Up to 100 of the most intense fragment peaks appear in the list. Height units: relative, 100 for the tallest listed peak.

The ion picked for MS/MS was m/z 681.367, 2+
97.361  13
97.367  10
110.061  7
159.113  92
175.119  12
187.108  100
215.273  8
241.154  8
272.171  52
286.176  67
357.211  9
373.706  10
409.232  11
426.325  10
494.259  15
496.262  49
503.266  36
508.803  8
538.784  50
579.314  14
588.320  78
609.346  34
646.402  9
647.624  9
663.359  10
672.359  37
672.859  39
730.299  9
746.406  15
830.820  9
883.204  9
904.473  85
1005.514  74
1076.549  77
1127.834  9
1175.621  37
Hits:
#1 SVVATGTHLSHPR, 99%
Monoisotopic mass: 1360.7211 Da; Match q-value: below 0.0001; Protein match: 5-dehydro-2-deoxygluconokinase (Pden_1676, A1B2M9); Location: 133-145; Order not shown by the fragments: S1-V2, G6-T7
Marked peaks:
  175.119 y1
  272.171 y2
  409.232 y3
  496.262 y4
  609.346 y5
  746.406 y6
  373.706 y6++
  904.473 y8
  1005.514 y9
  503.266 y9++
  1076.549 y10
  538.784 y10++
  1175.621 y11
  588.320 y11++
  187.108 b2
  286.176 b3
  357.211 b4
  494.259 y9-H2O++
  579.314 y11-H2O++
  159.113 a2
  672.359 precursor-H2O++
  672.859 precursor-NH3++

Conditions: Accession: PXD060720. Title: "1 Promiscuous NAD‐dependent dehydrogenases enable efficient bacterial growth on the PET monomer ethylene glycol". Species sampled: Paracoccus denitrificans SD1. Conditions of this sample: material: cells. Cleaved with trypsin. Acquisition details: instrument Orbitrap Exploris 480, fragmentation HCD.